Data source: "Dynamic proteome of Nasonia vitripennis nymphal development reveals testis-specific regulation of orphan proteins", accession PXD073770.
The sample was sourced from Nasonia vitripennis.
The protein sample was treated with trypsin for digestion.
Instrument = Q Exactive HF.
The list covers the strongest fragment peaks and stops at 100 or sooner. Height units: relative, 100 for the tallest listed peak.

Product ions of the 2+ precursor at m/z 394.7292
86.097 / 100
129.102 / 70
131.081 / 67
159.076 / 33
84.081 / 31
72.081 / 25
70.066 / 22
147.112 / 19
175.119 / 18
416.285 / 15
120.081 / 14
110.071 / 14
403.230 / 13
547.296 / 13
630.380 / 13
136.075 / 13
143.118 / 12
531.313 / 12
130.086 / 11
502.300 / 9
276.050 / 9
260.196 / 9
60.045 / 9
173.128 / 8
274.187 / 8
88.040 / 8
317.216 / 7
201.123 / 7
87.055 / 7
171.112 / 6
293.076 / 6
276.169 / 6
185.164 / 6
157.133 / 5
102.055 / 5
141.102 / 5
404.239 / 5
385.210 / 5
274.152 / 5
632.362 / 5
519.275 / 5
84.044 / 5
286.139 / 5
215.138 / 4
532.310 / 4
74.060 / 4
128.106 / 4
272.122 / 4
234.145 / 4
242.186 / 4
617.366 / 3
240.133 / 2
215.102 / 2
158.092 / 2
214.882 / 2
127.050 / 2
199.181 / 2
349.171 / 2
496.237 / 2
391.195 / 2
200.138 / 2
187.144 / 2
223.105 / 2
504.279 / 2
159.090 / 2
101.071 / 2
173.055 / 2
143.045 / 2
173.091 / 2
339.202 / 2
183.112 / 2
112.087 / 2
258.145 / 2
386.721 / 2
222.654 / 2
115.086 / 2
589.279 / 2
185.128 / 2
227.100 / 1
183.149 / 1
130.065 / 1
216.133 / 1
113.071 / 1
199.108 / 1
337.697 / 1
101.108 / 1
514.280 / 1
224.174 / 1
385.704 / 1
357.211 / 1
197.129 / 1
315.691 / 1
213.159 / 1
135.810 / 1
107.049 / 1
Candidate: SAVDVGLK (confident, 99%)
Mods: none; Formula: C34H61N9O12; Theoretical neutral mass: 787.4440 Da; Precursor error: -0.2 ppm; Intensity explained: 61%; Cleavages seen: 6 of 7; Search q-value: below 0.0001; Precursor neutral mass: 787.444 Da
Ions assigned:
60.045: a_1
72.081: immonium V
84.081: immonium K-NH3
86.097: immonium L/I
88.040: immonium D
101.108: immonium K
129.102: y_1-H2O
130.086: y_1-NH3
131.081: a_2
143.118: internal AV-CO
147.112: y_1
159.076: b_2
171.112: internal AV
215.102: internal VD
240.133: b_3-H2O
242.186: y_2-H2O
258.145: b_3
260.196: y_2
272.122: internal DVG
286.139: internal AVD
315.691: y_6 2+
317.216: y_3
416.285: y_4
514.280: y_5-NH3
531.313: y_5
630.380: y_6